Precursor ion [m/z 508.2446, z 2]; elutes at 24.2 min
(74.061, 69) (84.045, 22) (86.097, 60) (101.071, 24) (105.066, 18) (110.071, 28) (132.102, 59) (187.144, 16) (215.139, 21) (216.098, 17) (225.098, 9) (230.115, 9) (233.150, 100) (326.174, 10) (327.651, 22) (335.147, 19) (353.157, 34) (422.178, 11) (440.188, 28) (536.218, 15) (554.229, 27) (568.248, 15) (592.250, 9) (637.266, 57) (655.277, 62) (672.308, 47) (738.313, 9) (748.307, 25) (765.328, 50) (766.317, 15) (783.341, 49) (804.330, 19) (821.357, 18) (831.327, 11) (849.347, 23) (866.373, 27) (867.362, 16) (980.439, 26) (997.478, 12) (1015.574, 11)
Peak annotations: 132.102 = y1 +L, 233.150 = y2 +T, 216.098 = b2 +SQ, 353.157 = b3 +H, 440.188 = b4 +S, 554.229 = b5 +N, 655.277 = b6 +T, 783.341 = b7 +Q, 215.139 = y2-H2O, 335.147 = b3-H2O, 422.178 = b4-H2O, 536.218 = b5-H2O, 637.266 = b6-H2O, 765.328 = b7-H2O, 766.317 = b7-NH3, 866.373 = b8-H2O, 867.362 = b8-NH3, 225.098 = int(HS), 230.115 = int(TQ), 74.061 = Imm-T, 84.045 = Imm-Q-NH3, 86.097 = Imm-L/I, 101.071 = Imm-Q, 110.071 = Imm-H
Call: SQHSNTQTL
Est. probability: 99%
Molecular formula: C40H66N14O17
Calculated monoisotopic mass: 1014.4730 Da
Matched intensity: 74%
Observed mass: 1014.475 Da

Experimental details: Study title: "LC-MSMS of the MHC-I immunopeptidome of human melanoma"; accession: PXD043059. The specimen is from Homo sapiens. No protease was added before measurement. The mass spectrometer used for acquisition was orbitrap.